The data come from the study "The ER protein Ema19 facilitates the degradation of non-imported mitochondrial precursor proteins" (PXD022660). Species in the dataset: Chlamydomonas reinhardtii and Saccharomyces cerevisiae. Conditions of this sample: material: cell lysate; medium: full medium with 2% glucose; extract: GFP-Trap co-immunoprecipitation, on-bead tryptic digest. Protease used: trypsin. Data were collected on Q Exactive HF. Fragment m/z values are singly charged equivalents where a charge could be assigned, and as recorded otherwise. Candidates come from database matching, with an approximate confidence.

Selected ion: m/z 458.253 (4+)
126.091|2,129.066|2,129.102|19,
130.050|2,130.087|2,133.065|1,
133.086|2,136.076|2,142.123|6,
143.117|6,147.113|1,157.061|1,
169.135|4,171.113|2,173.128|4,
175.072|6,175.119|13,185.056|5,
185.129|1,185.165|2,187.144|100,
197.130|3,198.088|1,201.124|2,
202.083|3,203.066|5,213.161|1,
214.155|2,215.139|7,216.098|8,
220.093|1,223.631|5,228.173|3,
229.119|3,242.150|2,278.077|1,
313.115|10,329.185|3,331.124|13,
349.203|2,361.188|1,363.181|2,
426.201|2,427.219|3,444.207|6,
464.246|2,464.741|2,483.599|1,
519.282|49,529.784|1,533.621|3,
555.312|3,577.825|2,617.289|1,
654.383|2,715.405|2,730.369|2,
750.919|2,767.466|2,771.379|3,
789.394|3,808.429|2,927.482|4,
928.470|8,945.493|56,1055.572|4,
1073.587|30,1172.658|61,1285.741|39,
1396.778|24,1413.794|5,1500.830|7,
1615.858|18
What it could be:
1) TIDSQIVKPTIDGMRR, secure, 99%
Elemental formula: C77H136N24O25S
Calculated mass: 1828.9829 Da
Intensity explained: 84%
Bonds covered: 9 of 15
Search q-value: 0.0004
Organism: Saccharomyces cerevisiae
Residues the ladder does not order: T1-I2, P9-D12, G13-R15
What each peak is: internal DS-CO = 175.072 | y1 = 175.119 | internal DS-H2O = 185.056 | internal IV-CO = 185.165 | a2 = 187.144 | b2-H2O = 197.130 | internal SQ-H2O = 198.088 | internal ID-CO = 201.124 | internal DS = 203.066 | internal IV = 213.161 | internal QI-CO = 214.155 | b2 = 215.139 | internal SQ = 216.098 | internal VK = 228.173 | internal ID = 229.119 | internal QI = 242.150 | internal DSQ-H2O = 313.115 | internal SQI = 329.185 | internal DSQ = 331.124 | internal PTID = 427.219 | internal IDSQ = 444.207 | y8-H2O++ = 464.246 | y8-NH3++ = 464.741 | y4 = 519.282 | y10-H2O++ = 577.825 | y6-NH3 = 730.369 | y13++ = 750.919 | y14++ = 808.429 | y8-H2O = 927.482 | y8-NH3 = 928.470 | y8 = 945.493 | y9-H2O = 1055.572 | y9 = 1073.587 | y10 = 1172.658 | y11 = 1285.741 | y12-NH3 = 1396.778 | y12 = 1413.794 | y13 = 1500.830 | y14 = 1615.858